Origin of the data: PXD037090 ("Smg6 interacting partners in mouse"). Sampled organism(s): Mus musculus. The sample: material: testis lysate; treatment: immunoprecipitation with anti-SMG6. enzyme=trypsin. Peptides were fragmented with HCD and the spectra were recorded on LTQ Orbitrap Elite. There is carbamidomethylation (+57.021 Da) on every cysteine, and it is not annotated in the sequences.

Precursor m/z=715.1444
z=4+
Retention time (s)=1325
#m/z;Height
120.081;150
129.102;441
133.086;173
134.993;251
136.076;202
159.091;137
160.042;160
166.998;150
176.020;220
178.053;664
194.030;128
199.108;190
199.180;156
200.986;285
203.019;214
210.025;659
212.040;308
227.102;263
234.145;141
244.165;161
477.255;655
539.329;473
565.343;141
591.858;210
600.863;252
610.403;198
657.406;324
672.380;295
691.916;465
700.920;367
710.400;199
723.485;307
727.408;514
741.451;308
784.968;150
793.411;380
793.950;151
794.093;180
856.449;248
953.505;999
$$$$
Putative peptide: GRGILILPAHTALSVSSSGSPESTPLGPR (very likely, 90%)
Mods: none
Elemental formula: C124H209N37O40
Calculated monoisotopic mass: 2856.5458 Da
Mass error: +1.0 ppm
Bond coverage: 10 of 28
Species: Mus musculus
Precursor neutral mass: 2856.548 Da
Peak identities:
int TP: 199.108
int PE: 227.102
y9 2+: 477.255
y5: 539.329
b11 2+: 565.343
b12-H2O 2+: 591.858
b12 2+: 600.863
b6: 610.403
b13 2+: 657.406
b14-H2O 2+: 691.916
b14 2+: 700.920
b7: 723.485
y7: 727.408
b15-H2O 2+: 741.451
b16-H2O 2+: 784.968
y8: 856.449
y9: 953.505